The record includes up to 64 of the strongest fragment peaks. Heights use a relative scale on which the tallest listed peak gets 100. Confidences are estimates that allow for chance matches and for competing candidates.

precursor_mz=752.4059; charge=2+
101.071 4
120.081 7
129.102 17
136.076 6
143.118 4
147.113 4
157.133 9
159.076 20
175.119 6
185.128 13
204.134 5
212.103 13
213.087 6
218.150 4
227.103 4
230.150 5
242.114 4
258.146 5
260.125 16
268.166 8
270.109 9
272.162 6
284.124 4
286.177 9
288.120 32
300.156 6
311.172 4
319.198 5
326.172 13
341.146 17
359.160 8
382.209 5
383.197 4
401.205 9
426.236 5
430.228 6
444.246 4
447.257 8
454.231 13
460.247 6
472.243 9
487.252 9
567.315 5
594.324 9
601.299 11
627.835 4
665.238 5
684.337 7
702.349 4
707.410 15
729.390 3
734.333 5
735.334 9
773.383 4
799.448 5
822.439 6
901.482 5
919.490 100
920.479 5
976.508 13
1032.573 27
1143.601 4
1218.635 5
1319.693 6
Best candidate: LATE[Carbamidomethyl]LPDLFQTAK - 90%
Mods: carbamidomethylation on E4; Monoisotopic mass: 1502.7981 Da; Share of listed intensity explained: 73%; Bond coverage: 11 of 12; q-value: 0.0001; Protein's organism: Mus musculus; Measured neutral mass: 1502.797 Da
Fragment annotation:
- 919.490: y8
- 288.120: internal TE[Carbamidomethyl]
- 1032.573: y9
- 129.102: y1-18
- 341.146: internal ATE[Carbamidomethyl]-18
- 260.125: internal TE[Carbamidomethyl]-28
- 707.410: y6
- 185.128: b2
- 454.231: b4-18
- 326.172: internal LPD
- 601.299: internal PDLFQ
- 594.324: y5
- 472.243: b4
- 286.177: b3
- 157.133: a2
- 401.205: internal TE[Carbamidomethyl]L
- 270.109: internal TE[Carbamidomethyl]-18
- 359.160: internal ATE[Carbamidomethyl]
- 447.257: y4
- 268.166: b3-18
- 120.081: immonium F
- 460.247: y8(2+)
- 822.439: y7
- 213.087: internal PD
- 1319.693: y11
- 272.162: internal E[Carbamidomethyl]L-28
- 300.156: internal E[Carbamidomethyl]L
- 430.228: y4-17
- 567.315: b5-18
- 901.482: y8-18
- 319.198: y3
- 1218.635: y10
- 147.113: y1
- 702.349: internal PDLFQT
- 218.150: y2
- 101.071: immonium Q
- 444.246: a4

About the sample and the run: The sample is from Mus musculus. The sample: material: keratinocytes; genotype: Cre-inducible TurboID-MAP3K1 transgenic. The digesting enzyme was trypsin. MS/MS on Orbitrap Eclipse, fragmentation by HCD.